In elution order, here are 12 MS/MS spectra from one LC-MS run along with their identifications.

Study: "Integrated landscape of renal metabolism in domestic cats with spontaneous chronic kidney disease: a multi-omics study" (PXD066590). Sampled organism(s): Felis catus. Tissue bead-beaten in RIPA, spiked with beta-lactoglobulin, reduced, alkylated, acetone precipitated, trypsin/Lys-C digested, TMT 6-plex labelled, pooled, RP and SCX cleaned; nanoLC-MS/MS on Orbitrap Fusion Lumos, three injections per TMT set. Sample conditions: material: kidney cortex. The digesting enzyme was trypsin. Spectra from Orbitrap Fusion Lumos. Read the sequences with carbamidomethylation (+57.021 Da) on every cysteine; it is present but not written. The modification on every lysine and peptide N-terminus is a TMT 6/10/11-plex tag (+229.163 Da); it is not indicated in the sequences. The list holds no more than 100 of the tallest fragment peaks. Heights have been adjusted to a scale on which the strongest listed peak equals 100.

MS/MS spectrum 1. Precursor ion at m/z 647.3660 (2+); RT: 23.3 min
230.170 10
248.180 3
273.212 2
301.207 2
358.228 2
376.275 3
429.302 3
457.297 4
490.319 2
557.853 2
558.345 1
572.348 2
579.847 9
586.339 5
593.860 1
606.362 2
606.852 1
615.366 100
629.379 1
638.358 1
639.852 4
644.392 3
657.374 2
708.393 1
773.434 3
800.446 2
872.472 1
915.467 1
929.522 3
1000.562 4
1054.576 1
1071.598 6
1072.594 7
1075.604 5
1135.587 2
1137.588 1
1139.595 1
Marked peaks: y1 at 376.275, y2 at 490.319, y4 at 708.393, b1 at 301.207, b2 at 358.228, b3 at 457.297, b4 at 586.339, b5 at 657.374, y4-CH4SO at 644.392, y5-CH4SO at 773.434, y7-CH4SO at 929.522, a1 at 273.212, a3 at 429.302, a4 at 558.345, a5 at 629.379, precursor-CH4SO^2 at 615.366, precursor-H2O^2 at 638.358, intact tag at 230.170
Candidate sequences:
1) AGVEAM[+15.9949]NK (0.90)

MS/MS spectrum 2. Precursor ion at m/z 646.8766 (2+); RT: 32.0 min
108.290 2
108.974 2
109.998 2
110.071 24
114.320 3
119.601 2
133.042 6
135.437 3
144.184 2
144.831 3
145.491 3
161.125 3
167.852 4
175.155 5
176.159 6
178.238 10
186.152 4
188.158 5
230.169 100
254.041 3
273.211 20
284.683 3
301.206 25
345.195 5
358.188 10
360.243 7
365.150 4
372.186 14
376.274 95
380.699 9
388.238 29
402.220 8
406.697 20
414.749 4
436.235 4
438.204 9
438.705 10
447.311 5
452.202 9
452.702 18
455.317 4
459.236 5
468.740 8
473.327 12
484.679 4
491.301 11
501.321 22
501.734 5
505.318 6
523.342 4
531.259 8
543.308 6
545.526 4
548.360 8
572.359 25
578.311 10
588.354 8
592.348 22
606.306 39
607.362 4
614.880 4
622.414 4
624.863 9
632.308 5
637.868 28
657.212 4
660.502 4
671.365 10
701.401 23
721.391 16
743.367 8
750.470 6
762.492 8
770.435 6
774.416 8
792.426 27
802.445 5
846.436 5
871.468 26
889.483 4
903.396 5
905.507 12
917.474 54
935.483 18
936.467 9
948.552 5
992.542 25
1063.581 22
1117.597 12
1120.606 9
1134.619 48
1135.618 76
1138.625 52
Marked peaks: y1 at 376.274, y2 at 491.301, y3 at 592.348, y4 at 721.391, y5 at 792.426, y6 at 905.507, y7 at 992.542, b1 at 301.206, b2 at 388.238, b3 at 501.321, b4 at 572.359, b5 at 701.401, b6 at 802.445, b7 at 917.474, y5-H2O at 774.416, a1 at 273.211, a2 at 360.243, a3 at 473.327, a7 at 889.483, precursor-H2O^2 at 637.868, intact tag at 230.169
Candidate sequences:
1) ASLAETDK (0.99)
Probably mixed in: GQQQVFK (2+, m/z 646.89): y2 at 523.342, b3 at 543.308, y3 at 622.414, b4 at 671.365, y4 at 750.470, b5 at 770.435

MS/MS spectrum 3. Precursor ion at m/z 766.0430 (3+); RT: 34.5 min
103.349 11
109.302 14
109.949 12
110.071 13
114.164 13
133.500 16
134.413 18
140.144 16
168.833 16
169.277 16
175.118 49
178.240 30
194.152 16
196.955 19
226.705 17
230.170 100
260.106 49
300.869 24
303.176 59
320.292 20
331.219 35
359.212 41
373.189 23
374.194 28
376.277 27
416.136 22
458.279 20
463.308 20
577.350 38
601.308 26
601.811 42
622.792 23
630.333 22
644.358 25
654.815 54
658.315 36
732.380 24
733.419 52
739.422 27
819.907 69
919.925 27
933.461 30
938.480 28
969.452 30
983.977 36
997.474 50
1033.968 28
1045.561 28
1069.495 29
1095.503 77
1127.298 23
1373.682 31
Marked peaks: y1 at 175.118, y2 at 303.176, y5 at 658.315, y10 at 1095.503, y12^2 at 654.815, y17^2 at 919.925, y18^2 at 969.452, b1 at 359.212, b2 at 458.279, b3 at 644.358, b9^2 at 601.308, b14^2 at 819.907, b17^2 at 997.474, a1 at 331.219, int. VWS at 373.189, intact tag at 230.170
Candidate sequences:
1) EVWSAGEGRPGGPEPEEQR (0.90)

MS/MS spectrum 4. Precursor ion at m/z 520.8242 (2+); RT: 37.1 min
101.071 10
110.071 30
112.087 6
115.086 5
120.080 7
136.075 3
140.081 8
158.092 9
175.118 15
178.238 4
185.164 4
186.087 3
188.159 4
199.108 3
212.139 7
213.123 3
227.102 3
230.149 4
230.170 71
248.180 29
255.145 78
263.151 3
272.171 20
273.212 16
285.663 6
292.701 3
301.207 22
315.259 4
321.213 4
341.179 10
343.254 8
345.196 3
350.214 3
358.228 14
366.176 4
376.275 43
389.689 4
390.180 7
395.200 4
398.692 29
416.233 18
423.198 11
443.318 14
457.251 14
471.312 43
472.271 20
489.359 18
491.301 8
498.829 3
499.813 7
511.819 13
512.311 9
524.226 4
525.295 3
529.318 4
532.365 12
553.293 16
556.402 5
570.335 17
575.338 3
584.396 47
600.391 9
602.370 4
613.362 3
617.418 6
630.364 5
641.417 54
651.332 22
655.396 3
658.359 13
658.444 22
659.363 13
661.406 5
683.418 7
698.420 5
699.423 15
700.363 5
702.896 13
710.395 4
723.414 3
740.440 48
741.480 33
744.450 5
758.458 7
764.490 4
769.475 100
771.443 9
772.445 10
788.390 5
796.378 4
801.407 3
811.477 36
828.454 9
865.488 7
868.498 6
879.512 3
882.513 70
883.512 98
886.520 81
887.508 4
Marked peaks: y1 at 175.118, y2 at 272.171, y4 at 457.251, y5 at 570.335, y6 at 683.418, y7 at 740.440, b1 at 301.207, b2 at 358.228, b3 at 471.312, b4 at 584.396, b5 at 641.417, b6 at 769.475, y1-NH3 at 158.092, y2-NH3 at 255.145, y7-NH3 at 723.414, a1 at 273.212, a3 at 443.318, a4 at 556.402, a6 at 741.480, precursor-H2O^2 at 511.819, precursor-NH3^2 at 512.311, Imm-Q at 101.071, Imm-R-NH3 at 112.087, intact tag at 230.170
Candidate sequences:
1) AGLLGQPR (0.99)

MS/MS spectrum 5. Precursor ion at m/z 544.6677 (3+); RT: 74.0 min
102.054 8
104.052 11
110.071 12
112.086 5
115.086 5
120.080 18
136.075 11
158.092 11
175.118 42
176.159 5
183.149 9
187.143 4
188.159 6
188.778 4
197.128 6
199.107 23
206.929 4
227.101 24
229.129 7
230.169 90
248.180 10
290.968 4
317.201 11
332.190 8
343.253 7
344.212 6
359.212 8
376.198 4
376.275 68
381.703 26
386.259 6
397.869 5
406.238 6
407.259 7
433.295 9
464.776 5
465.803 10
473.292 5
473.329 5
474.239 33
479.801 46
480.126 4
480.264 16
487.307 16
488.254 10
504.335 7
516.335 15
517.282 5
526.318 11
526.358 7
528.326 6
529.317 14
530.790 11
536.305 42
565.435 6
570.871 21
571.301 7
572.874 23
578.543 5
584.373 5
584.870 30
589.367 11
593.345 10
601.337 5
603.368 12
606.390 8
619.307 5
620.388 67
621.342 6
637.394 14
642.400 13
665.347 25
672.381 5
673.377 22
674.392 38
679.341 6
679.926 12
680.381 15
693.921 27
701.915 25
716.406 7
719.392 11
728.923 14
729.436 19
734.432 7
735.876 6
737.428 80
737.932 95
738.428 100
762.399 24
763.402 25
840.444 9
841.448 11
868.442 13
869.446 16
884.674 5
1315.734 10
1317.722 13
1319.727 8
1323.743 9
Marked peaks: y1 at 175.118, y6 at 674.392, y7^2 at 516.335, y8^2 at 572.874, y9^2 at 637.394, b1 at 359.212, b2 at 488.254, b3 at 601.337, b4^2 at 479.801, b5^2 at 528.326, b6^2 at 584.870, b7^2 at 620.388, b8^2 at 693.921, b9^2 at 729.436, y1-NH3 at 158.092, y2-NH3 at 229.129, y3-NH3 at 376.198, Imm-E at 102.054, Imm-R-NH3 at 112.086, Imm-F at 120.080, intact tag at 230.169
Candidate sequences:
1) EELKPIAFAR (0.99)

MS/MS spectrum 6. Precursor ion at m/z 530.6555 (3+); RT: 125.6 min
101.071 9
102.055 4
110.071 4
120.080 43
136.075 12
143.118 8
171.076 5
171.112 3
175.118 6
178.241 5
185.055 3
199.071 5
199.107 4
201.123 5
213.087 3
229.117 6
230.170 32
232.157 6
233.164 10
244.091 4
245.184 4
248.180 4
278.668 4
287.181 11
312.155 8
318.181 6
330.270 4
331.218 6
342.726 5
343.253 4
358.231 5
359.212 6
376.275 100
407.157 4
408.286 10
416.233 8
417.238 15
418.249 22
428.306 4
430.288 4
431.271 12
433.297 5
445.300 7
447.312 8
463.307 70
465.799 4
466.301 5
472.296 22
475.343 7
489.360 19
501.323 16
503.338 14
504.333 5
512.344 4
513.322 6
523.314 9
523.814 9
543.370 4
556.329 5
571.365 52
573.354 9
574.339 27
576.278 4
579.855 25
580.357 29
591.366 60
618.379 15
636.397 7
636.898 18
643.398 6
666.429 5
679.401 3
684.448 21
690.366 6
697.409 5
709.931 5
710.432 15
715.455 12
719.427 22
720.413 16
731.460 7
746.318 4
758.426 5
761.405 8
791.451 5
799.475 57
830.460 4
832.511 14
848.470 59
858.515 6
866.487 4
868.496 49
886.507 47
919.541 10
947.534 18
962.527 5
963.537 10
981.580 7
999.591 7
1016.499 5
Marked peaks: y1 at 376.275, y2 at 463.307, y2^2 at 232.157, y3 at 591.366, b1 at 343.253, b2 at 472.296, b3 at 571.365, b4 at 684.448, b5 at 799.475, b6 at 886.507, b7 at 999.591, y2-H2O at 445.300, y3-H2O at 573.354, y3-NH3 at 574.339, y3-H2O^2 at 287.181, b6-H2O at 868.496, b7-H2O at 981.580, a3 at 543.370, a6 at 858.515, int. SL at 201.123, int. EV at 229.117, Imm-Q at 101.071, Imm-E at 102.055, intact tag at 230.170
Candidate sequences:
1) IEVLDSLQSK (0.99)

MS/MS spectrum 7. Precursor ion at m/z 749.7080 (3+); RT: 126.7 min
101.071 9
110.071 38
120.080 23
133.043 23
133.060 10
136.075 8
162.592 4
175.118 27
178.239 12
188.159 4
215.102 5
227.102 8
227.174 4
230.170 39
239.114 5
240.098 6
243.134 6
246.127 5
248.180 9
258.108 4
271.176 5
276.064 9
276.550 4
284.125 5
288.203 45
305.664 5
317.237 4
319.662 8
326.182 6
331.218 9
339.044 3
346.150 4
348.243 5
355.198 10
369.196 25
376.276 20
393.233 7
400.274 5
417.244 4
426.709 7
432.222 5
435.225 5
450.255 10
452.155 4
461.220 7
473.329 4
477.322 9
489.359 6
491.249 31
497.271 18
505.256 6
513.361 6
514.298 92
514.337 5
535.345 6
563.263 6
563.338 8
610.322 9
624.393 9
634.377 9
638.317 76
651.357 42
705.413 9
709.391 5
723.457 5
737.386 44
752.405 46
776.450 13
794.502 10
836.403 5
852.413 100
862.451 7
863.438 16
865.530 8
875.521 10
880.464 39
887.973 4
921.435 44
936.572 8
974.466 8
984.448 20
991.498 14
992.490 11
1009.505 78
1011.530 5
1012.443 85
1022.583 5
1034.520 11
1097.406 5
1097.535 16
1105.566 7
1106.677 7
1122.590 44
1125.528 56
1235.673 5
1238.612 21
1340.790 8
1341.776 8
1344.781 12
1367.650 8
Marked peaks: y1 at 175.118, y2 at 288.203, y3 at 417.244, y4 at 514.298, y5 at 651.357, y5^2 at 326.182, y6 at 752.405, y7 at 880.464, y8 at 1009.505, y8^2 at 505.256, y9 at 1122.590, y10 at 1235.673, b1 at 331.218, b2 at 491.249, b3 at 638.317, b4 at 737.386, b5 at 852.413, b6 at 1012.443, b7 at 1125.528, b8 at 1238.612, b9 at 1367.650, y2-NH3 at 271.176, y4-NH3 at 497.271, y7-H2O at 862.451, y7-NH3 at 863.438, y7-NH3^2 at 432.222, y8-H2O at 991.498, y9-NH3 at 1105.566, a3 at 610.322, a4 at 709.391, a6 at 984.448, a7 at 1097.535, int. VD at 215.102, int. PE at 227.102, int. LI at 227.174, int. TH at 239.114, int. EQ-H2O at 240.098, int. IE at 243.134, int. EQ at 258.108, int. DC at 276.064, Imm-Q at 101.071, Imm-H at 110.071, Imm-F at 120.080, Imm-C(cam) at 133.043, intact tag at 230.170
Candidate sequences:
1) TCFVDCLIEQTHPEIR (0.99)

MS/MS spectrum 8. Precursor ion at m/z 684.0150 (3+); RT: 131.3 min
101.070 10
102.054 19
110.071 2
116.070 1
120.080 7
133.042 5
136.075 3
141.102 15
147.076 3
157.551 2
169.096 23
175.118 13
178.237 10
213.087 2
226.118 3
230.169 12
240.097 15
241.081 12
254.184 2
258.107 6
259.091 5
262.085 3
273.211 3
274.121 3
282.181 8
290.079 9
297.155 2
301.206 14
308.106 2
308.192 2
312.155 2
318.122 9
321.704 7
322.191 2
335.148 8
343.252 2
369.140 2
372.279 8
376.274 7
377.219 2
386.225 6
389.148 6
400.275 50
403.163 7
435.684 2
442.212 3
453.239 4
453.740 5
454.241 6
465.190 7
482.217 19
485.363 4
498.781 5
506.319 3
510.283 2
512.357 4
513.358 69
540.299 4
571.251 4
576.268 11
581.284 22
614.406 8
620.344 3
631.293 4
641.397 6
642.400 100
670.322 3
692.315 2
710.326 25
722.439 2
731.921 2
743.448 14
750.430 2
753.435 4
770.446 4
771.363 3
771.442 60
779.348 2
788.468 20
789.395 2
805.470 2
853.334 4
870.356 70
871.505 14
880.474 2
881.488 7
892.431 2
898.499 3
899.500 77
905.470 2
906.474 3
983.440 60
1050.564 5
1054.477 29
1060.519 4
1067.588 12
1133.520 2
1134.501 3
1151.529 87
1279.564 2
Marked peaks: y1 at 175.118, y2 at 335.148, y3 at 482.217, y4 at 581.284, y5 at 710.326, y6 at 870.356, y6^2 at 435.684, y7 at 983.440, y8 at 1054.477, y9 at 1151.529, y9^2 at 576.268, b1 at 301.206, b2 at 400.275, b3 at 513.358, b4 at 642.400, b5 at 771.442, b6 at 899.500, b8 at 1067.588, y2-NH3 at 318.122, y3-NH3 at 465.190, y5-H2O at 692.315, y6-NH3 at 853.334, y9-H2O at 1133.520, y9-NH3 at 1134.501, y10-H2O^2 at 631.293, b5-H2O at 753.435, b6-H2O at 881.488, b8-NH3 at 1050.564, a1 at 273.211, a2 at 372.279, a3 at 485.363, a4 at 614.406, a5 at 743.448, a6 at 871.505, int. PA-CO at 141.102, int. PA at 169.096, int. QP at 226.118, int. EQ-H2O at 240.097, int. EE-H2O at 241.081, int. EQ at 258.107, int. EE at 259.091, int. CE-CO at 262.085, int. LC at 274.121, int. PAL at 282.181, int. CE at 290.079, int. QPA at 297.155, int. FC at 308.106, int. CEV at 389.148, int. LCE at 403.163, int. PALC at 442.212, int. PALCE at 571.251, int. PALCEV at 670.322, Imm-Q at 101.070, Imm-E at 102.054, Imm-F at 120.080, Imm-C(cam) at 133.042, intact tag at 230.169
Candidate sequences:
1) AVIEEQPALCEVFCR (0.99)

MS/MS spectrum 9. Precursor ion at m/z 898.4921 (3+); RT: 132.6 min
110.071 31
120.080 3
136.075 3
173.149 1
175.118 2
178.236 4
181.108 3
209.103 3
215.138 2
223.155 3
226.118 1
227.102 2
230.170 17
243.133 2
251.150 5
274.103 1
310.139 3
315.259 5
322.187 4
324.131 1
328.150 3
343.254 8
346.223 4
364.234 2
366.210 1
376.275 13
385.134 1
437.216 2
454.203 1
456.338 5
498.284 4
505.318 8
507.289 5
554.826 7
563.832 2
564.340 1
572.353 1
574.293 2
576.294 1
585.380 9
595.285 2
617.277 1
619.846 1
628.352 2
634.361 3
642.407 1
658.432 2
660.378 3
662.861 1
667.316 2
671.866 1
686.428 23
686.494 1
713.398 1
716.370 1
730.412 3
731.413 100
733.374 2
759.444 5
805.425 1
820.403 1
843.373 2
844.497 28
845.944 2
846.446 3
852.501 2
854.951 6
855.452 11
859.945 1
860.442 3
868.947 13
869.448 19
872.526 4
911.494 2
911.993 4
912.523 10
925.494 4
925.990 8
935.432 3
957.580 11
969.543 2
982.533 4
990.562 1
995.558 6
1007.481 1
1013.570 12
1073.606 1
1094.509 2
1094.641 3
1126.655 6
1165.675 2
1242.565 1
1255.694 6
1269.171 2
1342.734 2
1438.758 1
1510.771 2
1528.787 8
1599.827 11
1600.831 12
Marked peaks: y1 at 376.275, y2 at 505.318, y3 at 634.361, y4 at 731.413, y4^2 at 366.210, y5 at 844.497, y6 at 957.580, y7 at 1094.641, y8 at 1165.675, b1 at 343.254, b2 at 456.338, b3 at 585.380, b4 at 686.428, b6 at 912.523, b7 at 1013.570, b8 at 1126.655, b9 at 1255.694, b10 at 1342.734, b12 at 1528.787, b13 at 1599.827, b14^2 at 868.947, b15^2 at 925.494, y4-H2O at 713.398, b7-H2O at 995.558, b12-H2O at 1510.771, b14-H2O^2 at 859.945, a1 at 315.259, a4 at 658.432, int. AH-CO at 181.108, int. AH at 209.103, int. TL at 215.138, int. HL-CO at 223.155, int. PE at 227.102, int. LE at 243.133, int. HL at 251.150, int. SAD at 274.103, int. ETP-H2O at 310.139, int. AHL at 322.187, int. DAH at 324.131, int. ETP at 328.150, int. HLI at 364.234, int. DAHL at 437.216, Imm-H at 110.071, intact tag at 230.170, b14-H2O^2 iso1 at 860.442, b14^2 iso1 at 869.448, b15^2 iso1 at 925.990, b13 iso1 at 1600.831
Candidate sequences:
1) ILETPETLESADAHLIPEEK (0.99)

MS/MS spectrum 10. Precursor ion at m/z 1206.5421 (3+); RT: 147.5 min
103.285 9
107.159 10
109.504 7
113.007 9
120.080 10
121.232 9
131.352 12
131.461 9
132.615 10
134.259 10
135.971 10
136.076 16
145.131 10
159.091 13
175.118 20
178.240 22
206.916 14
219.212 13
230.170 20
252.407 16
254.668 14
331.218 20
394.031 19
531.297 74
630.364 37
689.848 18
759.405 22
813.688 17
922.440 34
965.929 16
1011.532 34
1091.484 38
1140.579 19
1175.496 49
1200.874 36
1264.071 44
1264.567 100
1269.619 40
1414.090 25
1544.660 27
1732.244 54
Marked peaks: y1 at 175.118, y8 at 1011.532, y9 at 1140.579, y10 at 1269.619, y15^2 at 922.440, y21^2 at 1264.071, b1 at 331.218, b3 at 531.297, b4 at 630.364, b5 at 759.405, b8 at 1091.484, b15^2 at 965.929, b23^2 at 1414.090, precursor-NH3^3 at 1200.874, Imm-F at 120.080, Imm-Y at 136.076, Imm-W at 159.091, intact tag at 230.170, y21^2 iso1 at 1264.567
Candidate sequences:
1) TAEVECGDFYNSGDRATMDEEGYIWFLGR (0.90)

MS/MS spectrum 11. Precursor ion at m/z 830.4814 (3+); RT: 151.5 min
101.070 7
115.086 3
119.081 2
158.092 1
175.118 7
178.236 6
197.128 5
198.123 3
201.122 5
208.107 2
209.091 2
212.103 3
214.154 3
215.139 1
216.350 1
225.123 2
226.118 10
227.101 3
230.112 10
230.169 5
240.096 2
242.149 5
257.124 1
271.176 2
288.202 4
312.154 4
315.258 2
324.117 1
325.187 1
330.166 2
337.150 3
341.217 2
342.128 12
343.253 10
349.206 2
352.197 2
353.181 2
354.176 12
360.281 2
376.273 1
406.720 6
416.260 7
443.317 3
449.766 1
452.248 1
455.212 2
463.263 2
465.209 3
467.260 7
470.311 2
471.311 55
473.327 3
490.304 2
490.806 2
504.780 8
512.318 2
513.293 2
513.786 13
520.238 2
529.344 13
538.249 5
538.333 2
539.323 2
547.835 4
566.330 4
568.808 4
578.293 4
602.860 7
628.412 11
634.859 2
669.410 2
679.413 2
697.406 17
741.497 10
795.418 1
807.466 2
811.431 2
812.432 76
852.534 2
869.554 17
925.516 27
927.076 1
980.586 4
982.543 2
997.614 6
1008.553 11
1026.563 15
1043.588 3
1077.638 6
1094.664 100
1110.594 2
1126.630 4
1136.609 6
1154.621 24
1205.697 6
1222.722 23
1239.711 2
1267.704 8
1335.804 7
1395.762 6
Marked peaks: y1 at 175.118, y2 at 288.202, y3 at 416.260, y4 at 529.344, y5 at 628.412, y6 at 741.497, y7 at 869.554, y8 at 997.614, y9 at 1094.664, y9^2 at 547.835, y10 at 1222.722, y11 at 1335.804, b1 at 343.253, b2 at 471.311, b4 at 697.406, b5 at 812.432, b6 at 925.516, b7 at 1026.563, b8 at 1154.621, b9 at 1267.704, b10 at 1395.762, y1-NH3 at 158.092, y2-NH3 at 271.176, y4-NH3 at 512.318, y7-NH3 at 852.534, y8-NH3 at 980.586, y9-NH3 at 1077.638, y9-NH3^2 at 539.323, y10-NH3 at 1205.697, b7-H2O at 1008.553, b8-H2O at 1136.609, a1 at 315.258, a2 at 443.317, a4 at 669.410, a8 at 1126.630, a9 at 1239.711, int. IT-H2O at 197.128, int. QP-CO at 198.123, int. PE-H2O at 209.091, int. TQ-H2O at 212.103, int. QI-CO at 214.154, int. IT at 215.139, int. QP at 226.118, int. PE at 227.101, int. TQ at 230.112, int. QI at 242.149, int. QQ at 257.124, int. DIT-H2O at 312.154, int. PED-H2O at 324.117, int. DIT at 330.166, int. QLV at 341.217, int. PED at 342.128, int. QPQ at 354.176, int. PEDI at 455.212, int. QIQP at 467.260, int. PQQLV at 566.330, int. PQQLVL at 679.413, Imm-Q at 101.070, intact tag at 230.169
Candidate sequences:
1) LQPEDITQIQPQQLVLQLR (0.99)

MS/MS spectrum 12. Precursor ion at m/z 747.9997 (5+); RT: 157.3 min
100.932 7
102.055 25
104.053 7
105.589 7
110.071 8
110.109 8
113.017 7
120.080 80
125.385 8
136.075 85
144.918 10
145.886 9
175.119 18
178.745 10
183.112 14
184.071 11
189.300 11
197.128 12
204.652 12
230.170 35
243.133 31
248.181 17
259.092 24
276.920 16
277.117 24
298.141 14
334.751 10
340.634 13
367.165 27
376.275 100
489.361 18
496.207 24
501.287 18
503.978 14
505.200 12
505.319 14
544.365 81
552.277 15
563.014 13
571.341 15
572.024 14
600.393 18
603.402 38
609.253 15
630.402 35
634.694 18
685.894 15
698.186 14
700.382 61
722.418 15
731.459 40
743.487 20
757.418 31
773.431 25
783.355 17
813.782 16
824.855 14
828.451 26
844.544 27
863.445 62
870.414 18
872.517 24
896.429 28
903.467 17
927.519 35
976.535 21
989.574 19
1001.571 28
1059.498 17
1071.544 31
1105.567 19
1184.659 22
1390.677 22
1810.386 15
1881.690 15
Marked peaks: y1 at 376.275, y2 at 489.361, y3 at 603.402, y4 at 731.459, y5 at 844.544, b3 at 571.341, b4 at 700.382, b5 at 863.445, b6 at 976.535, b7 at 1105.567, Imm-E at 102.055, Imm-F at 120.080, Imm-Y at 136.075, intact tag at 230.170
Candidate sequences:
1) LNNEYLELNYKEDEYFENIIQNLK (0.90)